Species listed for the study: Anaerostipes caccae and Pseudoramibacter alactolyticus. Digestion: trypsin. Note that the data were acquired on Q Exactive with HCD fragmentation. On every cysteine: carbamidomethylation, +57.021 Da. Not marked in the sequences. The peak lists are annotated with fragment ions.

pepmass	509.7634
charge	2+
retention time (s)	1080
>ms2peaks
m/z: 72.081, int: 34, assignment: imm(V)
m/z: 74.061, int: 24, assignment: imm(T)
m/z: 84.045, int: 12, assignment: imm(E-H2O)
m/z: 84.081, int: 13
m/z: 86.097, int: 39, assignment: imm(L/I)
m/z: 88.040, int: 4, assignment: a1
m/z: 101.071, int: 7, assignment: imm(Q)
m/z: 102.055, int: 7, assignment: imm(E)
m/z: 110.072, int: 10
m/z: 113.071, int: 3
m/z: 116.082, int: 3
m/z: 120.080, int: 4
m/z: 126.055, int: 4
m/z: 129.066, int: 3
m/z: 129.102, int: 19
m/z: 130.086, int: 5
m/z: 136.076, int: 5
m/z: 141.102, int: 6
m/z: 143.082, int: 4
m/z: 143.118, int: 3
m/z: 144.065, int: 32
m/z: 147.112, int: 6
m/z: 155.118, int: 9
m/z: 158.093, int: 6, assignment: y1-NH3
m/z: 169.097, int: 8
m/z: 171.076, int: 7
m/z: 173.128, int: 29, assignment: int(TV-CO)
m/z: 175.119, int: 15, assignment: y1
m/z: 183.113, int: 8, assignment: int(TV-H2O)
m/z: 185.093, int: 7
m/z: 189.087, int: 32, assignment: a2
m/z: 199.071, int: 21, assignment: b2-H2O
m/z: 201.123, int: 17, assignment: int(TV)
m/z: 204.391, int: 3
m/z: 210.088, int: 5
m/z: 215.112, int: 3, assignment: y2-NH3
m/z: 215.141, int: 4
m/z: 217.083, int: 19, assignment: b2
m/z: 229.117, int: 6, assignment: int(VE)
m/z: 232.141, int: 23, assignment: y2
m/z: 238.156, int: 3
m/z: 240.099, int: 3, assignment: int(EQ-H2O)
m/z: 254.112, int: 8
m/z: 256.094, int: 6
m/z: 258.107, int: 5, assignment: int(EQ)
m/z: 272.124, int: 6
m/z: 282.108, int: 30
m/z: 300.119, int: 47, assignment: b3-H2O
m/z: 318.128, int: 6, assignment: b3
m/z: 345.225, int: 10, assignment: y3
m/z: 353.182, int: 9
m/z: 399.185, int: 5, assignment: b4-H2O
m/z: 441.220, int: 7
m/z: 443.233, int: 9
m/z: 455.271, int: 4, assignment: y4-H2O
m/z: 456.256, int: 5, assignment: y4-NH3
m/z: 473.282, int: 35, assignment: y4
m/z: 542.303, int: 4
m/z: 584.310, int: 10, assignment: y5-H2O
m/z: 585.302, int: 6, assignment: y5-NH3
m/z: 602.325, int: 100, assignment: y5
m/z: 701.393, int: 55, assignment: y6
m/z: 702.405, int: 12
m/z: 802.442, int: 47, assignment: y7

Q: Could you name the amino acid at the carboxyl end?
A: Arginine, symbol R.

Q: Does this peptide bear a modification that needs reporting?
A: No modifications to list.

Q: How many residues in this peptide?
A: 9 residues in total.

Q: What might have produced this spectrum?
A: DTTVEQLGR (very high, 99%)

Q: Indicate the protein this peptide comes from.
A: Chaperonin GroEL (groL, E6MF26, Pseudoramibacter alactolyticus), residues 309 to 317.